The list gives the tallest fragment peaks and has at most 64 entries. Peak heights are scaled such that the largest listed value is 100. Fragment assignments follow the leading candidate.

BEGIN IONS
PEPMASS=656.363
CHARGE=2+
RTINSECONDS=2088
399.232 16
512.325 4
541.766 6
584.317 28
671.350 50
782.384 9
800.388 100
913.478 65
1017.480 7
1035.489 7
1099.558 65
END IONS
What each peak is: 512.325 is b4 | 541.766 is y9-NH3++ | 584.317 is y5 | 671.350 is y6 | 782.384 is y7-H2O | 800.388 is y7 | 913.478 is y8 | 1099.558 is y9
Proposed peptide: LVWLESPTNPR (very likely)
Intensity explained: 92%; Bond coverage: 5 of 10; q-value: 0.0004; Observed mass: 1310.711 Da

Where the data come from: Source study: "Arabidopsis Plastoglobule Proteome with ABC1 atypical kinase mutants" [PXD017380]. The specimen is from Arabidopsis thaliana. Recorded for this sample: strain: Col-0; time: 2.5 weeks growth; medium: soil, 16 hour photoperiod. The protein sample was treated with trypsin for digestion. Spectra from Q Exactive.